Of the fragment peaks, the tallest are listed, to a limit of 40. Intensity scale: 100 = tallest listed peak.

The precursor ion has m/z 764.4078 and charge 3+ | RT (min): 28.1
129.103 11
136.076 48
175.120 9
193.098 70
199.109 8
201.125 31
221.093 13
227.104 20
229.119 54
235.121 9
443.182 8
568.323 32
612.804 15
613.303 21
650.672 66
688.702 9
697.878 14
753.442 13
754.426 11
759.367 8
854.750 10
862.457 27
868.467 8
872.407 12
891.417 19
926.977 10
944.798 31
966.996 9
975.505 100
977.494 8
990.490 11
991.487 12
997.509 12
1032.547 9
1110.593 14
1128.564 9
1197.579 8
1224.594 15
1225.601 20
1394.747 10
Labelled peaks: {"y(1) +R": 175.120, "y(5)": 568.323, "y(7) +GK": 753.442, "y(8) +D": 868.467, "y(9) +E": 997.509, "y(10) +L": 1110.593, "y(13) +GQV": 1394.747, "y(13)(2+)": 697.878, "y(14)(2+) +L": 754.426, "y(17)(2+) +ESE": 926.977, "y(18)(2+) +P": 975.505, "y(18)(3+)": 650.672, "b(2) +EV": 229.119, "y(18)-NH3(2+)": 966.996, "a(2)": 201.125, "int(PE-CO)": 199.109, "int(PE)": 227.104, "int(PESE)": 443.182}
Putative peptide: EVIPESELGQVLEDGKPQPAR (confident, 99%)
Modified residues: none
Calculated monoisotopic mass: 2290.1805 Da
Explained intensity: 52%
Backbone bonds with an ion: 11 of 20
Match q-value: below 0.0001
Protein: RNA polymerase sigma factor 54 interaction domain protein (DEACI_0794, A0A8S0Y038)
Order taken from the database: E1-V2, E5-E7, G9-V11, G15-K16, P17-A20

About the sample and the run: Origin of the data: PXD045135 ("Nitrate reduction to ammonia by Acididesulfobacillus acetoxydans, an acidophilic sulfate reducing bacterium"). Origin (species): Acididesulfobacillus acetoxydans. Proteins were cut into peptides with trypsin. Peptides were fragmented with HCD and the spectra were recorded on Orbitrap Exploris 480.